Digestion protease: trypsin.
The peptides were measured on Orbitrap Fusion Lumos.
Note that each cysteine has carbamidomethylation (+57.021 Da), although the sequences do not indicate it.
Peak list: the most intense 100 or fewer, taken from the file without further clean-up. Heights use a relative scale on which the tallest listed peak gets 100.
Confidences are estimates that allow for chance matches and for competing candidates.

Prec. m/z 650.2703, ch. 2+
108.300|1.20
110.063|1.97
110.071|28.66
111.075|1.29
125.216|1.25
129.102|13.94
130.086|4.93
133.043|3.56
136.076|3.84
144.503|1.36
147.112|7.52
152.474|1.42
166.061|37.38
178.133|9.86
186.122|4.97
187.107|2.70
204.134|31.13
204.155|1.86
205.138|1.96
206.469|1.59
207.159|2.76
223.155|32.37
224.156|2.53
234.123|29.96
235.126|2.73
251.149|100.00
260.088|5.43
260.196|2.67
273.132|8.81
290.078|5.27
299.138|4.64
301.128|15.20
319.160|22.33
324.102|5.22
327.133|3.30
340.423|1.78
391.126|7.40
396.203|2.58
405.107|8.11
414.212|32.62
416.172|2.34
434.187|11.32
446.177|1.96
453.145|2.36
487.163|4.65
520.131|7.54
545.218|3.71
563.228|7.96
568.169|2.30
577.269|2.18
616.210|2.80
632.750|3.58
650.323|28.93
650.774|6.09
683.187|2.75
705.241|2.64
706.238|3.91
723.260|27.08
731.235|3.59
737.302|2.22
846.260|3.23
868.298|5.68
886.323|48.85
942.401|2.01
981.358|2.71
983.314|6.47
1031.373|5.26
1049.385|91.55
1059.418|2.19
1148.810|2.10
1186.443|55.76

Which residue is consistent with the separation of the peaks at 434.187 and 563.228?
Gap of 129.041 observed, consistent with residue mass 129.043 for glutamate (E).

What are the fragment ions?
b2	251.149
y8	1049.385
y9	1186.443
y7	886.323
b3	414.212
a2	223.155
y2	204.134
imm H	110.071
y6	723.260
y3	319.160
int. HY	301.128
y1-18	129.102
y4	434.187
int. HY-28	273.132
int. CED	405.107
y5	563.228
int. CEDD	520.131
y1	147.112
int. CE	290.078
y8-18	1031.373
int. YC	324.102
y2-18	186.122
y1-17	130.086
int. YYC	487.163
int. YY-28	299.138
y6-17	706.238
imm Y	136.076
y5-18	545.218
imm C(cam)	133.043
int. YY	327.133
int. YYCE	616.210
y2-17	187.107
y6-18	705.241
b3-18	396.203
a2 M+1	224.156
int. YCE	453.145
y4-18	416.172
int. YCED	568.169
b5	737.302
y2 M+1	205.138
imm H M+1	111.075

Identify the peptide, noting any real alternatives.
LHYYCEDDGK [99%]

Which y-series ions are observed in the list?
y1, y2, y3, y4, y5, y6, y7, y8 and y9.

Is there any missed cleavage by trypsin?
There are none.

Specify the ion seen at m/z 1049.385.
At m/z 1049.385 the ion is y8, which denotes the last 8 residues (YYCEDDGK), charge 1+.

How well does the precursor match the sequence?
Error in ppm: +1.8 (calculated m/z 650.2692).